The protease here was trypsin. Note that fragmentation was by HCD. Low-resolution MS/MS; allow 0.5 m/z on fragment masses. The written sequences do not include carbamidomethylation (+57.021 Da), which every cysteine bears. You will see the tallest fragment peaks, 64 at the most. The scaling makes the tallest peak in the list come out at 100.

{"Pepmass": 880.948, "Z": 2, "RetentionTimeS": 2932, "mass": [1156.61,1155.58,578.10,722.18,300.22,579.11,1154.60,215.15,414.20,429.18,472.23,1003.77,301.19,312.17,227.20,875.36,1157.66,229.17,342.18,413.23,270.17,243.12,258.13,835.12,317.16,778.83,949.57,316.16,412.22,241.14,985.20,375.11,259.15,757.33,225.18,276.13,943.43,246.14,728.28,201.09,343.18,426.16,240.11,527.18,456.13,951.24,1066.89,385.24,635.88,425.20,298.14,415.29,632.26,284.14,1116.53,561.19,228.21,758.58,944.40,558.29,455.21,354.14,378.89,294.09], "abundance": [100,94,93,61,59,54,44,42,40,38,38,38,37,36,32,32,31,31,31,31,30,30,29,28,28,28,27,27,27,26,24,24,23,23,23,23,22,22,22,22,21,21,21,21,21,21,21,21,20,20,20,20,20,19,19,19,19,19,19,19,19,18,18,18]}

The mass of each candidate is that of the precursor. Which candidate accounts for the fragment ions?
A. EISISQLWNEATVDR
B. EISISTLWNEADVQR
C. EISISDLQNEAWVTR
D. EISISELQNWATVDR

The answer is EISISDLQNEAWVTR, option C.

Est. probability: 99%
What each peak is:
a2	215.15
b2-18	225.18
b2	243.12
y2-18	258.13
y2	276.13
b3-18	312.17
y3	375.11
b4-18	425.20
y4	561.19
y5	632.26
y7	875.36
y8	1003.77
y9	1116.53